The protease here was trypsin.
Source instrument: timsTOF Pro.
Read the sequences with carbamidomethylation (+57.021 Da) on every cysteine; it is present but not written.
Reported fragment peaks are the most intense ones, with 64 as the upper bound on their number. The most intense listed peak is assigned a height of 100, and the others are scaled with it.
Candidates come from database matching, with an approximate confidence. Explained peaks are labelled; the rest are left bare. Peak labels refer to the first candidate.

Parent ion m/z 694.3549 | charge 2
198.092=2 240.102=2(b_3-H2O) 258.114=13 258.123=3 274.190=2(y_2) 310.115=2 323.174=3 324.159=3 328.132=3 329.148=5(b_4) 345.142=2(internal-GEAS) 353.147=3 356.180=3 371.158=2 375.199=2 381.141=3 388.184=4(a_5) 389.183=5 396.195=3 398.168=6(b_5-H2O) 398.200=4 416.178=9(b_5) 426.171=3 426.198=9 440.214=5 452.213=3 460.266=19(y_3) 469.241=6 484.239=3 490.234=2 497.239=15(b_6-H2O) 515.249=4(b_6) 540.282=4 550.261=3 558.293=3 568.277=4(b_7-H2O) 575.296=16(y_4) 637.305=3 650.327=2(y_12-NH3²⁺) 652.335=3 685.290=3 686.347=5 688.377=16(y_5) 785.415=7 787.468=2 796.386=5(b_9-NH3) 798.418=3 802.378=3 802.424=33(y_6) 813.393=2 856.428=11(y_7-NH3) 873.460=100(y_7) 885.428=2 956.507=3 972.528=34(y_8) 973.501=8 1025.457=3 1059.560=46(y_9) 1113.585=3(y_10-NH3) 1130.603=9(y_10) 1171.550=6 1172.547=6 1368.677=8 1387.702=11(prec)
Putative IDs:
- AGEASVANLDWVR (prob. 99%)
Modifications: none | Calculated monoisotopic mass: 1386.6892 Da | Intensity explained: 69% | Precursor neutral mass: 1386.695 Da | Order not fixed by the main ion series: A1-E3, V12-R13